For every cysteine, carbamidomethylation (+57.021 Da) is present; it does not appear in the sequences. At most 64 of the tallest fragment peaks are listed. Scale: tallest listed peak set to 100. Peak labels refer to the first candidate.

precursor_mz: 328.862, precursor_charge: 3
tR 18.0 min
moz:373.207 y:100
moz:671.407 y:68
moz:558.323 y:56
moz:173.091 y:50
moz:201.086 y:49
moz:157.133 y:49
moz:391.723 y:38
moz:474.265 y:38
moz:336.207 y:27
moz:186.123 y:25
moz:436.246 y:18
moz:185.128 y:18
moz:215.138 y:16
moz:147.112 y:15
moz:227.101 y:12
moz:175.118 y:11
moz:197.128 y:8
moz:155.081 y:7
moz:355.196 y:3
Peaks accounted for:
147.11  y1
157.13  a2
173.09  int. AE-CO
185.13  b2
186.12  int. GK
201.09  int. AE
227.10  int. PE
336.21  y6 2+
355.20  y3-H2O
373.21  y3
391.72  y7-H2O 2+
436.25  y8 2+
558.32  y5
671.41  y6
Top candidate: LAELGKPEK (firm, 99%)
PTMs: none
Chemical formula: C44H77N11O14
Theoretical neutral mass: 983.5651 Da
Explained intensity: 87%
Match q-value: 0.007
Neutral mass: 983.564 Da

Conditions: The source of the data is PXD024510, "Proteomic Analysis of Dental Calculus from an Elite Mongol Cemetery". The sample: organism: Homo sapiens; material: dental calculus (archaeological); extract: SP3 protein extraction, trypsin digest. Peptides were produced with trypsin as the protease. What were the spectra measured on? Q Exactive.